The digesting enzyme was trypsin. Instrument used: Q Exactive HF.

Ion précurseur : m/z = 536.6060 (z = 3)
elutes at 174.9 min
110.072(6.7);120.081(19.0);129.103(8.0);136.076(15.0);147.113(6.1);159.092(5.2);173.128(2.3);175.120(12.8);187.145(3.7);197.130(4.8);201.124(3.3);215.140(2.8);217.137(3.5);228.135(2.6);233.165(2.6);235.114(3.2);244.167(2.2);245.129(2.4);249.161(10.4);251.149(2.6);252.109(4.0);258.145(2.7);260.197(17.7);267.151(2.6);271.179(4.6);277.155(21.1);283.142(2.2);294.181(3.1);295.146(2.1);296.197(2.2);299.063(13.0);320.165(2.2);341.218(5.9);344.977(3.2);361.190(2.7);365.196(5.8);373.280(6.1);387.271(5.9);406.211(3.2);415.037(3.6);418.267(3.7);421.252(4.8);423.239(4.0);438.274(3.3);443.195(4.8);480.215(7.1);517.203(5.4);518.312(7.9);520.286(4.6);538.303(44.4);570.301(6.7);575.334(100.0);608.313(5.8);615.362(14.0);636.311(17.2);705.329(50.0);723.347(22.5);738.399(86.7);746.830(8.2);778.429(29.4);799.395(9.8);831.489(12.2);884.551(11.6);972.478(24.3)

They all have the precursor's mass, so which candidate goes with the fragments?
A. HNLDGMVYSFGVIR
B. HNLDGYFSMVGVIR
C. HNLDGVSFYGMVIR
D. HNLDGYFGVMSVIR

C fits best.

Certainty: secure, 99%
Peak annotations: 575.334 (y5), 738.399 (y6), 705.329 (b7-H2O), 723.347 (b7), 120.081 (imm(F)), 636.311 (b6), 136.076 (imm(Y)), 175.120 (y1), 518.312 (y4), 480.215 (b4), 110.072 (imm(H)), 387.271 (y3), 365.196 (b3), 608.313 (a6), 271.179 (y2-NH3), 252.109 (b2), 361.190 (y6-NH3^2), 251.149 (y4-NH3^2), 228.135 (internal NL)